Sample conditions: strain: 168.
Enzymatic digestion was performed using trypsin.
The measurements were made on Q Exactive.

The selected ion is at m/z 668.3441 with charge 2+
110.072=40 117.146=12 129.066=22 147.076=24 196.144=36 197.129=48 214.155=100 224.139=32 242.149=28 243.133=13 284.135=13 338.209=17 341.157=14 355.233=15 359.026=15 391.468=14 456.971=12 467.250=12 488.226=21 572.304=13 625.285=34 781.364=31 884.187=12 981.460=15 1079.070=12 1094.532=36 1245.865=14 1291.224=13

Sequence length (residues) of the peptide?
The peptide is 12 residues long.

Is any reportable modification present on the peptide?
The answer is no.

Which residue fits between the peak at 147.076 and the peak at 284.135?
The interval measures 137.059 and matches histidine (H), residue mass 137.059.

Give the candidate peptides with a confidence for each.
QLLEAGVHFGHQ - almost certain, 99%

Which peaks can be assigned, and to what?
110.072 (imm(H)), 129.066 (y1-18), 147.076 (y1), 214.155 (a2), 224.139 (b2-18), 242.149 (b2), 243.133 (int(LE)), 284.135 (y2), 338.209 (b3-17), 341.157 (y3), 355.233 (b3), 467.250 (b4-17), 488.226 (y4), 625.285 (y5), 781.364 (y7), 981.460 (y9), 1094.532 (y10)

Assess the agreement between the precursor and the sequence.
From the calculated m/z, 668.3438, an error of +0.4 ppm follows.

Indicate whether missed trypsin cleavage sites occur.
No.